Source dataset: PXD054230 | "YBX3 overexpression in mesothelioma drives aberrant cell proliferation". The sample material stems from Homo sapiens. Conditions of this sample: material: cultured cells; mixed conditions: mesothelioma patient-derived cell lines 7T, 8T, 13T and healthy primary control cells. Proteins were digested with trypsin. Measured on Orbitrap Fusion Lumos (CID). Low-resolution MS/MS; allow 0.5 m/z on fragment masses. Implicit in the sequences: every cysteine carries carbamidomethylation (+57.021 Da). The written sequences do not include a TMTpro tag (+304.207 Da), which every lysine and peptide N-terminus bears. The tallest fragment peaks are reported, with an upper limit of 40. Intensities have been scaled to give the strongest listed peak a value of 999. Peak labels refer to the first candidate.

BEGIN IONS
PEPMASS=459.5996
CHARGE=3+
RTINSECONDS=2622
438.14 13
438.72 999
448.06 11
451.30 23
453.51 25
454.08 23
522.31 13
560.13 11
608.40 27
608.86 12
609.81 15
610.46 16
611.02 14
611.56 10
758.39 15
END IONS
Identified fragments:
y1	451.30
Peptide: GCSFVAK
Assignment confidence: 90%
Modifications: only the fixed ones
Calculated monoisotopic mass: 1375.7779 Da
Error: -0.7 ppm
Share of listed intensity explained: 2%
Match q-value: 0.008
From protein: Transcription factor IIIA (GTF3A, Q92664)
Position in protein: 194-200
Species: Homo sapiens
Precursor neutral mass: 1375.777 Da
Order taken from the database: G1-A6